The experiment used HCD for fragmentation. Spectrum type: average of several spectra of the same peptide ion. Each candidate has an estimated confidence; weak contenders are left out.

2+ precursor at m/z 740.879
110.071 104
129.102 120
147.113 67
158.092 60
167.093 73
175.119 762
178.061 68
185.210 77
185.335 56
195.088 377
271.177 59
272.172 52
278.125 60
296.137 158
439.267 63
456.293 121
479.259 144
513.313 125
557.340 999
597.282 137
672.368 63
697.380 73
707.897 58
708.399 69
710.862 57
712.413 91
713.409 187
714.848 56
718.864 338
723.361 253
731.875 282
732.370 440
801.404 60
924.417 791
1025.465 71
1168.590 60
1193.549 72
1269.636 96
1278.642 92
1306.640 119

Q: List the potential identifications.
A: GHTVEREDTPAIR, 99%

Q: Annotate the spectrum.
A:
y5 557.340
b8 924.417
y1 175.119
precursor-NH3++ 732.370
b2 195.088
precursor-H2O++ 731.875
b3 296.137
y8++ 479.259
b11++ 597.282
y4 456.293
b12 1306.640
H immonium 110.071
y11-NH3 1269.636
a12 1278.642
a2 167.093
b11 1193.549
b9 1025.465
y6 672.368
y4-NH3 439.267
y7 801.404
y1-NH3 158.092
b3-H2O 278.125
y10-NH3 1168.590
y2-NH3 271.177

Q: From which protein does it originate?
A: Large ribosomal subunit protein uL30 (rpmD, P0AG51), residues 33 to 45.

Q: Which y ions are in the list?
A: y1, y4, y5, y6, y7 and y8.

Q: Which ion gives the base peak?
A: At m/z 557.340 the ion is y5, which denotes the last 5 residues (TPAIR), charge 1+.